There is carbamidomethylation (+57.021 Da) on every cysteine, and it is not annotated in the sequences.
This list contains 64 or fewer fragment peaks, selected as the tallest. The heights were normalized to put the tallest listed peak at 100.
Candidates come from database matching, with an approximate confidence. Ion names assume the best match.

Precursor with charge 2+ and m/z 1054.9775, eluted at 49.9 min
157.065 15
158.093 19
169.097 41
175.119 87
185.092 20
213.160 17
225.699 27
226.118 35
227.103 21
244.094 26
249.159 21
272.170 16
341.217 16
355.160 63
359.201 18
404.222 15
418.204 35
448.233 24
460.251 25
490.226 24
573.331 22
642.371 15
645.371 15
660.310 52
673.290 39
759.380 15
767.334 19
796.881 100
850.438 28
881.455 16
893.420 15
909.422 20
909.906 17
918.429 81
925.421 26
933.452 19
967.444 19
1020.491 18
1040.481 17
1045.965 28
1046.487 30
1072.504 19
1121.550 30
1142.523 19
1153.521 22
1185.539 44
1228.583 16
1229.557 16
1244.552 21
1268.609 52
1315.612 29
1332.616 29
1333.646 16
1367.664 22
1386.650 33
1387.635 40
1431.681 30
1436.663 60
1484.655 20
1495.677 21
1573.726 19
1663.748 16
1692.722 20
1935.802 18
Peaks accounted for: y1-NH3+ = 158.093, y1+ = 175.119, y3+ = 418.204, b6+ = 673.290, y6+ = 767.334, y12++ = 796.881, y14-H2O++ = 909.422, y14-NH3++ = 909.906, y14++ = 918.429, y8+ = 967.444, p-H2O++ = 1045.965, y9+ = 1153.521, y11+ = 1436.663
Match: SADQDRPWWSIGYENER, 0.99
PTMs: none
Chemical formula: C92H129N27O31
Error: +2.7 ppm
Intensity explained: 30%
Cleavages seen: 8 of 16
Residues whose order the peaks leave open: S1-D3, Q4-D5, P7-W8, S10-I11, G12-E14, N15-E16

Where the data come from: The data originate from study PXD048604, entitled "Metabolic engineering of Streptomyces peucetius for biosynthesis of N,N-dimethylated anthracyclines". Sample species: Streptomyces peucetius subsp. caesius. The digestion used trypsin. Precursors were fragmented using HCD; instrument: Q Exactive HF.